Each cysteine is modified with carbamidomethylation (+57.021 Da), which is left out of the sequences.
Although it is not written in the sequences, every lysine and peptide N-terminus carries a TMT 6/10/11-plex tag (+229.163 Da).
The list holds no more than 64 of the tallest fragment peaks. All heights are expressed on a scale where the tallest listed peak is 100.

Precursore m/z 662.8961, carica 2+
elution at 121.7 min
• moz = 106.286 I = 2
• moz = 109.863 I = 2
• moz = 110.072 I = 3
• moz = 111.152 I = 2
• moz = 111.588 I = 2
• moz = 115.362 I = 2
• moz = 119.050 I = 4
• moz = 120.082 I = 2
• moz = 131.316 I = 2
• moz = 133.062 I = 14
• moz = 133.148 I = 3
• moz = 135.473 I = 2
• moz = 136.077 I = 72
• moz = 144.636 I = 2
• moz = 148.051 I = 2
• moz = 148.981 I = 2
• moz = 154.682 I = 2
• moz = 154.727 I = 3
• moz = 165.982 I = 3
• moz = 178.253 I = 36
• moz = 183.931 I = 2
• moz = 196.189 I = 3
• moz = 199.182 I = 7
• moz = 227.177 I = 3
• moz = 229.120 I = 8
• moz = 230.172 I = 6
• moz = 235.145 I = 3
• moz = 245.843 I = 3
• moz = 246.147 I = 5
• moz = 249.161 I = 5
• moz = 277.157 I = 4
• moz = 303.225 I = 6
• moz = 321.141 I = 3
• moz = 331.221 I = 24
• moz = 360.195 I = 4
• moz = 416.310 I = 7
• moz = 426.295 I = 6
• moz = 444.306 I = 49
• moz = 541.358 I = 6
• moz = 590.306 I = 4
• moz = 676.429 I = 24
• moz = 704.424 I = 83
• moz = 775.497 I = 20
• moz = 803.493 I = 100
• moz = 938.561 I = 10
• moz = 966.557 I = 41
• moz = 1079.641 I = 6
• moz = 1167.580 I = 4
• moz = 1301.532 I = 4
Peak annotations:
* 133.062 = y1 +N
* 246.147 = y2 +L
* 331.221 = b1 +T
* 444.306 = b2 +L
* 541.358 = b3 +P
* 704.424 = b4 +Y
* 803.493 = b5 +V
* 966.557 = b6 +Y
* 1079.641 = b7 +L
* 229.120 = y2-NH3
* 426.295 = b2-H2O
* 303.225 = a1
* 416.310 = a2
* 676.429 = a4
* 775.497 = a5
* 938.561 = a6
* 199.182 = int. LL-CO
* 227.177 = int. LL
* 249.161 = int. YL-CO
* 277.157 = int. YL
* 360.195 = int. PYV
* 136.077 = imm Y
* 230.172 = cleaved tag
ID: TLPYVYLLN
Posterior probability: 0.99
Modifications: only the fixed ones | Calculated monoisotopic mass: 1323.7641 Da | Cleavages seen: 8 of 8 | Neutral mass: 1323.778 Da | Termini: one end was not made by the enzyme | Stretches of unproven order: none

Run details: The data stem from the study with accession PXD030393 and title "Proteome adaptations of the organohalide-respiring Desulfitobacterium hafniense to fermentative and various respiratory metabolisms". In terms of species, the sample is from Desulfitobacterium hafniense DCB-2. Recorded for this sample: strain: DCB-2; material: cells; extract: OFF-Gel peptide fraction; fraction: 05. For digestion, trypsin was used. Acquisition: HCD on Orbitrap Fusion Lumos.